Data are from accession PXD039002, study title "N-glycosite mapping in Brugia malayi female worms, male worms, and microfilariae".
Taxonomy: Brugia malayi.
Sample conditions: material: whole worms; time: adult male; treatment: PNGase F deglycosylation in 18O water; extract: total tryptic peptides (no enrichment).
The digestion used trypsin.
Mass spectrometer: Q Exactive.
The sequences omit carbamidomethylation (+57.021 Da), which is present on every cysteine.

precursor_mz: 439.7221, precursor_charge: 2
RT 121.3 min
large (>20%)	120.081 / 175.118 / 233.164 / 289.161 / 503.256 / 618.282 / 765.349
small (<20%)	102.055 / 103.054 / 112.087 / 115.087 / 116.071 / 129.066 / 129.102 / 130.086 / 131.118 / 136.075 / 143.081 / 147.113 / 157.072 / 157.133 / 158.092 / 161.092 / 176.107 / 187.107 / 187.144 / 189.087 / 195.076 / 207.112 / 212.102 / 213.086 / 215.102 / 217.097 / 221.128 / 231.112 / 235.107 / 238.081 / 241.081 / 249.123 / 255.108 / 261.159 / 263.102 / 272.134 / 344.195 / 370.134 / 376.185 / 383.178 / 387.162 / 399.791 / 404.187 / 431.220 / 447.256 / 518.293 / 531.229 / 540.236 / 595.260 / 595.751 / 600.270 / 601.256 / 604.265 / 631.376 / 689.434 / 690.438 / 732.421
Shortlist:
1. LFDVDNR 99%
Mods: none
Molecular formula: C38H59N11O13
Calculated monoisotopic mass: 877.4294 Da
Explained intensity: 76%
Backbone bonds with an ion: 6 of 6
Source protein: cytochrome-c oxidase (cox2, Q8HN46)
Location: 138-144
Stretches of unproven order: none
Matched peaks: y1 at 175.118, y2 at 289.161, y3 at 404.187, y4 at 503.256, y5 at 618.282, y6 at 765.349, y6(2+) at 383.178, b2 at 261.159, b3 at 376.185, y1-NH3 at 158.092, y2-NH3 at 272.134, y3-NH3 at 387.162, y5-H2O at 600.270, y5-NH3 at 601.256, a2 at 233.164, DV-CO internal at 187.107, DV internal at 215.102, FD-CO internal at 235.107, FD internal at 263.102, immonium R-NH3 at 112.087, immonium F at 120.081